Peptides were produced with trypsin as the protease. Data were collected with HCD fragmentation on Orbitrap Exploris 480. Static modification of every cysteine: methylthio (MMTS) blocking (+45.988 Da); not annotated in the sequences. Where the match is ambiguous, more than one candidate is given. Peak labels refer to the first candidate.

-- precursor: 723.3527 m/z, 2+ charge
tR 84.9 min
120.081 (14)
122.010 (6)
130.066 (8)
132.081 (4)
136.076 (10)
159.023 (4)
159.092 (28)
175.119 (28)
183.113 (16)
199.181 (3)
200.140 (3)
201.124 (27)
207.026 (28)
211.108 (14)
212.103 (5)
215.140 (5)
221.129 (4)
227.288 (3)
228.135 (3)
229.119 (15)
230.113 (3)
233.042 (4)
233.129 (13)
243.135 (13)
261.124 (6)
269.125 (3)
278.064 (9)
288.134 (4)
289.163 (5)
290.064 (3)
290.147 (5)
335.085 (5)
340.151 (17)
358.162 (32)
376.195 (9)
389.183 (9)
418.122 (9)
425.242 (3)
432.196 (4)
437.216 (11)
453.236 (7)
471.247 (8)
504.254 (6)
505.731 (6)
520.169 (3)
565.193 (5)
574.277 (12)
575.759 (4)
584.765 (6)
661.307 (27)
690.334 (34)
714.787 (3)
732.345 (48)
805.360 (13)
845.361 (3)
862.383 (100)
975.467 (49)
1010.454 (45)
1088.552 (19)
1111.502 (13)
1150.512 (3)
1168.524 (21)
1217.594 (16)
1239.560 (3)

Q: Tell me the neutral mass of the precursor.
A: The calculation (m/z − 1.00728) × 2 returns 1444.691 Da.

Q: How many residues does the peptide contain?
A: Residues: 13.

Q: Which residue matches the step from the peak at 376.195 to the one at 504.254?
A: The match is glutamine (Q): gap 128.059, residue mass 128.059.

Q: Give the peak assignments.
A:
175.119 → y1 +R
289.163 → y3 +GG
376.195 → y4 +S
504.254 → y5 +Q
690.334 → y6 +W
805.360 → y7 +D
862.383 → y8 +G
975.467 → y9 +L
1088.552 → y10 +L
1217.594 → y11 +E
229.119 → b2 +EV
358.162 → b3 +E
471.247 → b4 +L
845.361 → y8-17
211.108 → b2-18
340.151 → b3-18
453.236 → b4-18
201.124 → a2
215.140 → int. EL-28
243.135 → int. EL
159.092 → imm. W

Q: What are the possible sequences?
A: EVELLGDWQSGGR (prob. 99%)

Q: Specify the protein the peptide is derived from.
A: At5g23680 (MQM1.5, Q9LSZ8), residues 218 to 230; number of other genes with the same peptide: 1.